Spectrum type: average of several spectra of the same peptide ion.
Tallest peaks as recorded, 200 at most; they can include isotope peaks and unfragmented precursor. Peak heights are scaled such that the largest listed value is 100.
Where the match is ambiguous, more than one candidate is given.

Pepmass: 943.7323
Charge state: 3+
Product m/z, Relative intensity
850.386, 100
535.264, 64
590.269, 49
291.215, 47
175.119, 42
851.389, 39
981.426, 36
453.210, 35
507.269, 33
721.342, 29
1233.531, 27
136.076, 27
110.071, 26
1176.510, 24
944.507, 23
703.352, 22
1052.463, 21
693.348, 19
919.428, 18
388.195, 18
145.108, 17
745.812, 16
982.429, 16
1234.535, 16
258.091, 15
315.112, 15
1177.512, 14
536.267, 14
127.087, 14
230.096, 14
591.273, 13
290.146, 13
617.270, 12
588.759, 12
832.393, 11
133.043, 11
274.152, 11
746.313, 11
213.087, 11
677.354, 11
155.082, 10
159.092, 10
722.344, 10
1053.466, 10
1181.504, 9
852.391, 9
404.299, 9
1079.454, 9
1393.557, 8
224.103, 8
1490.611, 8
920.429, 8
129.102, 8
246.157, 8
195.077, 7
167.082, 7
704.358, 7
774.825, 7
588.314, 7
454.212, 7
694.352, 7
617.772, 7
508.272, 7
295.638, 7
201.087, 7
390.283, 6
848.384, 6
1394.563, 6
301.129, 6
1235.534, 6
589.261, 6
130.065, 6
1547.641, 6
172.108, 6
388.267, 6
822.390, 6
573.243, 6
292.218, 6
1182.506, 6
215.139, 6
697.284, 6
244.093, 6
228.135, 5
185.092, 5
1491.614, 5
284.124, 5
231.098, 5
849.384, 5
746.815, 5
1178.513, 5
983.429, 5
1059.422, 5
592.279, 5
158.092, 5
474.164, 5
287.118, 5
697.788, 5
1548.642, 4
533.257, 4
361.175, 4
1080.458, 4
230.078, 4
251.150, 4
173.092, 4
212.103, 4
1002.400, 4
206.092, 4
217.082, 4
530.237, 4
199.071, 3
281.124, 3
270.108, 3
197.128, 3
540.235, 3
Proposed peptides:
  (+144.10)-ENFWEMAETGPC(+57.02)GPC(+57.02)SEIHYDR, probability 99%
Mods: an iTRAQ 4-plex tag on the N-terminus, carbamidomethylation on C12 and carbamidomethylation on C15; Calculated monoisotopic mass: 2828.1751 Da; Bond coverage: 21 of 21
Fragment assignments: Imm-H at 110.07, internal GP-CO at 127.09, Imm-C(cam) at 133.04, Imm-Y at 136.08, intact tag at 145.11, internal GP at 155.08, y1-NH3 at 158.09, Imm-W at 159.09, internal AE-CO at 173.09, y1 at 175.12, internal SE-H2O at 199.07, internal AE at 201.09, internal ET-H2O at 213.09, internal SE at 217.08, internal PC(+57.02)-CO at 230.10, internal ET at 231.10, a1 at 246.16, internal IH at 251.15, internal PC(+57.02) at 258.09, b1 at 274.15, y2 at 290.15, y4++ at 295.64, internal HY at 301.13, internal GPC(+57.02) at 315.11, b2 at 388.20, y3 at 453.21, y3 13C at 454.21, internal PC(+57.02)SE at 474.16, a3 at 507.27, a3 13C at 508.27, b3 at 535.26, b3 13C at 536.27, y8++ at 540.24, y4-NH3 at 573.24, y9++ at 588.76, y9++ 13C at 589.26, y4 at 590.27, y4 13C at 591.27, y4 13C2 at 592.28, y10++ at 617.27, y10++ 13C at 617.77, a4 at 693.35, a4 13C at 694.35, y11++ at 697.28, y11++ 13C at 697.79, y5 at 703.35, y5 13C at 704.36, b4 at 721.34, b4 13C at 722.34, y12++ at 745.81, y12++ 13C at 746.31, y12++ 13C2 at 746.82, a5 at 822.39, y6 at 832.39, b5 at 850.39, b5 13C at 851.39, b5 13C2 at 852.39, y7 at 919.43, y7 13C at 920.43, b6 at 981.43, b6 13C at 982.43, b6 13C2 at 983.43, b7 at 1052.46, b7 13C at 1053.47, y8 at 1079.45, y8 13C at 1080.46, y9 at 1176.51, y9 13C at 1177.51, y9 13C2 at 1178.51, b8 at 1181.50, b8 13C at 1182.51, y10 at 1233.53, y10 13C at 1234.54, y10 13C2 at 1235.53, y11 at 1393.56, y11 13C at 1394.56, y12 at 1490.61, y12 13C at 1491.61, y13 at 1547.64, y13 13C at 1548.64

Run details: Species sampled: Plasmodium falciparum. Note that fragmentation was by HCD.